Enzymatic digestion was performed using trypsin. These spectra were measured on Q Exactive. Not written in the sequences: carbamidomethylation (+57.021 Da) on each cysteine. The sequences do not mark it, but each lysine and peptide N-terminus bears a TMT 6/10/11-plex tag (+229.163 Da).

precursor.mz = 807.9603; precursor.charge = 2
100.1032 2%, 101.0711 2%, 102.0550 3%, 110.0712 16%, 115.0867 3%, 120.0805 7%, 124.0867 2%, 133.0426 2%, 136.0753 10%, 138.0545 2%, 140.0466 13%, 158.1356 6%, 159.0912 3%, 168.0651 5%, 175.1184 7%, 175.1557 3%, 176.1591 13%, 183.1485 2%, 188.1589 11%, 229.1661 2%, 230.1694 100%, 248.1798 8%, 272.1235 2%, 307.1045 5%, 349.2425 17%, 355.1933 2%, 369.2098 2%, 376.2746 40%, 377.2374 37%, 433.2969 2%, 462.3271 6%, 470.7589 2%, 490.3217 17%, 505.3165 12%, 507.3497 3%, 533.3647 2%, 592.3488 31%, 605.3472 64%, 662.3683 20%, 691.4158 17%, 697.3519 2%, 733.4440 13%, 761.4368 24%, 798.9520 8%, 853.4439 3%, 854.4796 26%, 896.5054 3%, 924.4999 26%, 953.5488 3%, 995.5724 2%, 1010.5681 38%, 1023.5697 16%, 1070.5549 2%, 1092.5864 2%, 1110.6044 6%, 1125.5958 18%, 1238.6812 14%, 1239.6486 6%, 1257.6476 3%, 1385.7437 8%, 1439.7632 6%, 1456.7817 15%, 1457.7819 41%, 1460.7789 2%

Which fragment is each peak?
y1 at 376.2746 | y2 at 505.3165 | y3 at 592.3488 | y4 at 691.4158 | y5 at 854.4796 | y6 at 953.5488 | y7 at 1010.5681 | y8 at 1125.5958 | y9 at 1238.6812 | b1 at 377.2374 | b2 at 490.3217 | b3 at 605.3472 | b4 at 662.3683 | b5 at 761.4368 | b6 at 924.4999 | b7 at 1023.5697 | b8 at 1110.6044 | b9 at 1239.6486 | b8-H2O at 1092.5864 | a1 at 349.2425 | a2 at 462.3271 | a5 at 733.4440 | a6 at 896.5054 | a7 at 995.5724 | parent-H2O^2 at 798.9520 | int DGV at 272.1235 | immonium E at 102.0550 | immonium F at 120.0805 | immonium Y at 136.0753 | intact tag at 230.1694

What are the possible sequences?
FLDGVYVSEK
How sure: very strong, 99%
Alternative assignments: nothing close

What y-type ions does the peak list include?
y1, y2, y3, y4, y5, y6, y7, y8 and y9.

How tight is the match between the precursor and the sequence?
A theoretical m/z of 807.9608 puts the error at -0.6 ppm.

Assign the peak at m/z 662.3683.
mz=662.3683; ion=b4; description=the first 4 residues (FLDG), charge 1+